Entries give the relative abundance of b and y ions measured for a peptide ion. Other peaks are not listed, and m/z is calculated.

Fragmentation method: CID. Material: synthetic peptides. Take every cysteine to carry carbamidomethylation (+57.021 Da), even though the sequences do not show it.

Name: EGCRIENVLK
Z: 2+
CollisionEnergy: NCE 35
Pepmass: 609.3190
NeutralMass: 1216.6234
mz_array: [187.071, 260.197, 347.102, 358.221, 359.265, 373.169, 430.190, 436.272, 473.308, 479.724, 503.203, 516.287, 544.798, 602.351, 616.287, 715.435, 745.330, 859.373, 871.536, 958.441, 1031.567, 1071.525, 1088.588]
intensity_array: [1, 18, 2, 1, 5, 1, 11, 1, 24, 25, 6, 5, 100, 10, 5, 7, 31, 18, 2, 71, 1, 74, 2]
ion: ["b2", "y2", "b3", "y6²⁺", "y3", "b6²⁺", "b7²⁺", "y7²⁺", "y4", "b8²⁺", "b4", "y8²⁺", "y9²⁺", "y5", "b5", "y6", "b6", "b7", "y7", "b8", "y8", "b9", "y9"]

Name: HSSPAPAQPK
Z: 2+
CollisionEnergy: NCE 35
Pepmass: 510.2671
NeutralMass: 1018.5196
mz_array: [147.113, 225.098, 240.614, 244.166, 289.140, 312.130, 354.706, 372.224, 398.222, 409.183, 443.261, 480.220, 540.314, 577.273, 708.404, 776.369, 795.436, 873.421, 882.468]
intensity_array: [3, 47, 5, 27, 14, 26, 13, 12, 2, 22, 33, 100, 35, 21, 62, 37, 84, 4, 49]
ion: ["y1", "b2", "b5²⁺", "y2", "b6²⁺", "b3", "y7²⁺", "y3", "y8²⁺", "b4", "y4", "b5", "y5", "b6", "y7", "b8", "y8", "b9", "y9"]

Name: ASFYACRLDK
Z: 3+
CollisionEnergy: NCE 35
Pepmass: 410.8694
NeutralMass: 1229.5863
mz_array: [147.113, 159.076, 188.116, 262.140, 266.166, 306.145, 346.181, 375.224, 381.700, 463.232, 469.208, 485.234, 536.766, 540.245, 542.748, 580.282, 691.356, 700.276, 762.393, 856.377]
intensity_array: [1, 7, 1, 1, 1, 1, 1, 1, 5, 18, 1, 1, 100, 1, 1, 19, 1, 1, 1, 1]
ion: ["y1", "b2", "y3²⁺", "y2", "y4²⁺", "b3", "y5²⁺", "y3", "y6²⁺", "y7²⁺", "b4", "b8²⁺", "y8²⁺", "b5", "b9²⁺", "y9²⁺", "y5", "b6", "y6", "b7"]

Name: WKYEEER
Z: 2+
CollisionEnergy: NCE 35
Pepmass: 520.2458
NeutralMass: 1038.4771
mz_array: [175.119, 304.147, 304.162, 315.182, 363.159, 427.206, 433.190, 433.204, 478.245, 562.247, 607.287, 725.310, 736.330, 853.405, 865.373]
intensity_array: [2, 15, 15, 10, 1, 8, 6, 6, 6, 13, 1, 100, 9, 5, 3]
ion: ["y1", "b4²⁺", "y2", "b2", "y5²⁺", "y6²⁺", "b6²⁺", "y3", "b3", "y4", "b4", "y5", "b5", "y6", "b6"]

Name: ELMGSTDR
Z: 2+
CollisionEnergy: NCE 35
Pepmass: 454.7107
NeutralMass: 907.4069
mz_array: [175.119, 239.616, 243.134, 290.146, 333.647, 374.174, 390.189, 391.194, 431.196, 478.226, 518.228, 535.247, 619.276, 666.288, 734.303]
intensity_array: [5, 1, 14, 11, 91, 7, 3, 47, 1, 23, 1, 100, 1, 37, 2]
ion: ["y1", "y4²⁺", "b2", "y2", "y6²⁺", "b3", "y7²⁺", "y3", "b4", "y4", "b5", "y5", "b6", "y6", "b7"]

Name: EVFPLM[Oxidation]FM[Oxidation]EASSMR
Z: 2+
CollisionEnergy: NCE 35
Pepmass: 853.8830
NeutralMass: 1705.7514
mz_array: [306.159, 376.187, 393.191, 414.173, 473.239, 480.223, 551.261, 561.225, 586.324, 666.293, 680.303, 733.359, 739.827, 789.362, 827.339, 880.427, 974.407, 1027.463, 1121.442, 1156.505, 1227.542, 1234.526, 1314.574, 1331.579, 1401.606, 1478.648, 1532.647, 1577.716]
intensity_array: [2, 7, 4, 3, 4, 3, 23, 3, 5, 100, 81, 10, 64, 21, 10, 3, 3, 50, 20, 4, 4, 5, 1, 24, 2, 1, 9, 3]
ion: ["y2", "b3", "y3", "y7²⁺", "b4", "y4", "y5", "y9²⁺", "b5", "y11²⁺", "y6", "b6", "y12²⁺", "y13²⁺", "y7", "b7", "y8", "b8", "y9", "b9", "b10", "y10", "b11", "y11", "b12", "y12", "b13", "y13"]

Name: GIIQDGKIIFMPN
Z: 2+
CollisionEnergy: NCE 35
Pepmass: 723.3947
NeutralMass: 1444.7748
mz_array: [230.114, 356.703, 361.154, 508.222, 527.282, 543.321, 581.800, 621.307, 638.342, 657.368, 694.884, 712.399, 825.483, 919.507, 938.567, 1034.534, 1085.635, 1216.676]
intensity_array: [27, 1, 23, 10, 4, 5, 12, 9, 17, 16, 48, 6, 6, 4, 46, 5, 34, 100]
ion: ["y2", "b7²⁺", "y3", "y4", "b5", "b10²⁺", "y10²⁺", "y5", "y11²⁺", "b12²⁺", "y12²⁺", "b7", "b8", "y8", "b9", "y9", "b10", "b11"]

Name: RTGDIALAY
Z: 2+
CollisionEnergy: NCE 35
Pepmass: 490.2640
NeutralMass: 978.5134
mz_array: [182.081, 253.118, 258.156, 307.666, 315.178, 364.208, 366.202, 399.727, 430.204, 437.239, 543.289, 550.324, 614.326, 665.350, 722.372, 727.410, 798.447, 823.420]
intensity_array: [36, 36, 1, 1, 1, 14, 5, 100, 1, 3, 3, 1, 9, 1, 1, 64, 92, 1]
ion: ["y1", "y2", "b2", "b6²⁺", "b3", "b7²⁺", "y3", "b8²⁺", "b4", "y4", "b5", "y5", "b6", "y6", "y7", "b7", "b8", "y8"]

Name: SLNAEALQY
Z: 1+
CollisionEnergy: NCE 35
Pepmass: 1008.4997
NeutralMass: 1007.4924
mz_array: [310.140, 315.166, 386.203, 423.224, 494.261, 515.246, 586.283, 623.304, 694.341, 699.367, 808.384, 827.426]
intensity_array: [1, 2, 6, 2, 5, 8, 29, 4, 4, 71, 7, 100]
ion: ["y2", "b3", "b4", "y3", "y4", "b5", "b6", "y5", "y6", "b7", "y7", "b8"]

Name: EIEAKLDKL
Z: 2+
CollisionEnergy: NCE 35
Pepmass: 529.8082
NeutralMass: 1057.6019
mz_array: [243.134, 260.197, 286.158, 308.705, 344.224, 372.177, 375.224, 400.213, 408.745, 443.214, 464.261, 465.287, 488.308, 571.309, 616.403, 684.393, 687.440, 799.420, 816.483, 927.515, 929.567]
intensity_array: [23, 28, 1, 2, 22, 10, 23, 29, 24, 5, 100, 67, 28, 4, 19, 14, 52, 32, 80, 13, 1]
ion: ["b2", "y2", "b5²⁺", "y5²⁺", "y6²⁺", "b3", "y3", "b7²⁺", "y7²⁺", "b4", "b8²⁺", "y8²⁺", "y4", "b5", "y5", "b6", "y6", "b7", "y7", "b8", "y8"]